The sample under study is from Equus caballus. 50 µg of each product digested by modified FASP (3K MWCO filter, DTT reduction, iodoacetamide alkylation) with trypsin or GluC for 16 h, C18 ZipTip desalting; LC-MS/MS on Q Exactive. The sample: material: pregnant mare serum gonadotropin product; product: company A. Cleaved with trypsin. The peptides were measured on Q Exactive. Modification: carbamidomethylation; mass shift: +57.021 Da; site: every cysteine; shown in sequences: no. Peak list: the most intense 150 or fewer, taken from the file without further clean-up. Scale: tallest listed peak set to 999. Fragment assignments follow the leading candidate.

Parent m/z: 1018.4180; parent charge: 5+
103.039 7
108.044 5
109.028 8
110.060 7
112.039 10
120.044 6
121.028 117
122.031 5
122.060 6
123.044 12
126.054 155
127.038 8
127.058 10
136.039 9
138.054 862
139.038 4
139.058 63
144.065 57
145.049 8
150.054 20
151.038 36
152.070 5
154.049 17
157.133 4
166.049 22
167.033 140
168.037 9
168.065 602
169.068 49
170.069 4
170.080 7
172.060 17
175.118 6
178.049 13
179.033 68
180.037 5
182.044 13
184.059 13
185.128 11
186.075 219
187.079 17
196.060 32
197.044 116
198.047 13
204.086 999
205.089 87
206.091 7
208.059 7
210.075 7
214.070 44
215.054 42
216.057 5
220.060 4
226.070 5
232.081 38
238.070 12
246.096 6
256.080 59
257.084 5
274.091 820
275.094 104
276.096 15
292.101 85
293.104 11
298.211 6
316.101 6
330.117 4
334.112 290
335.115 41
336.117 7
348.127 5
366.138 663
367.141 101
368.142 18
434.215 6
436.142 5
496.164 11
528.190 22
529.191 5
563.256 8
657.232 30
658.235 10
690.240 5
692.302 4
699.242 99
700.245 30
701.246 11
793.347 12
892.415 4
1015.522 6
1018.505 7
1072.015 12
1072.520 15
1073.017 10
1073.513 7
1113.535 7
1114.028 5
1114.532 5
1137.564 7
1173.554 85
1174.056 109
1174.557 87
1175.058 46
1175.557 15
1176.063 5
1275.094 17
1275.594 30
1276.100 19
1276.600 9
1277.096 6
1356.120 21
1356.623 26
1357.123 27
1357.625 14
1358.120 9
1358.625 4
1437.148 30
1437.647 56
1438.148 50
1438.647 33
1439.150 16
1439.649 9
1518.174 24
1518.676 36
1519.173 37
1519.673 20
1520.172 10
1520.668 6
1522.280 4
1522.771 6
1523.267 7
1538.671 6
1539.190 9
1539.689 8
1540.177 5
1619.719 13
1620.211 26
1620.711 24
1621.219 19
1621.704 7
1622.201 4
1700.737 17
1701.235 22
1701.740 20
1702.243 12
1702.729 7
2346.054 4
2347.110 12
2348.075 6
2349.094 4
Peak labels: none
Best hit: not identified
Neutral mass: 5087.054 Da